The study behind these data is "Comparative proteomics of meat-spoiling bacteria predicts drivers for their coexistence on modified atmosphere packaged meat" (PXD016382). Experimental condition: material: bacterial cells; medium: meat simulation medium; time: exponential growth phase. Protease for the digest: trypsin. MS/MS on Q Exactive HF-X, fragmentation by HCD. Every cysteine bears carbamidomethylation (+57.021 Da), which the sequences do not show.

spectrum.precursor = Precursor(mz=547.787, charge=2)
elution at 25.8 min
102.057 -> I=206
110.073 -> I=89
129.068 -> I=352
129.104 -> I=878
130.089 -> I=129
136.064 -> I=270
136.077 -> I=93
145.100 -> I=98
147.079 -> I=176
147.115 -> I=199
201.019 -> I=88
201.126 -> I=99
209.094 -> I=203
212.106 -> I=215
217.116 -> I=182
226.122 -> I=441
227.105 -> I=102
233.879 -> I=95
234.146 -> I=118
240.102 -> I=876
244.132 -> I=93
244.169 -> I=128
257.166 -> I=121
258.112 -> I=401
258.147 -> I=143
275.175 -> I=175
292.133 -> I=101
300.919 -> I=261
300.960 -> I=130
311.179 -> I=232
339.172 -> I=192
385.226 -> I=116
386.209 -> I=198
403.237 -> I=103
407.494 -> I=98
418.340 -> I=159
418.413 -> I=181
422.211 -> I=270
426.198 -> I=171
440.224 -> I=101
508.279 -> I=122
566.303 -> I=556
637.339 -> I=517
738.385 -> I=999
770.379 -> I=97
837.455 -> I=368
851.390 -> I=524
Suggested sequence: EQVTAYQQK, firm, 99%
Chemical formula: C47H75N13O17; Calculated mass: 1093.5404 Da; Intensity explained: 57%; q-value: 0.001; Precursor neutral mass: 1093.559 Da
Marked peaks:
738.385	y6
129.104	y1-H2O
240.102	b2-H2O
566.303	y4
637.339	y5
258.112	b2
837.455	y7
102.057	a1
147.115	y1
386.209	y3-NH3
339.172	b3-H2O
275.175	y2
258.147	y2-NH3
130.089	y1-NH3
257.166	y2-H2O
385.226	y3-H2O
403.237	y3
292.133	int(YQ)
440.224	b4-H2O
201.126	int(VT)
136.077	Imm-Y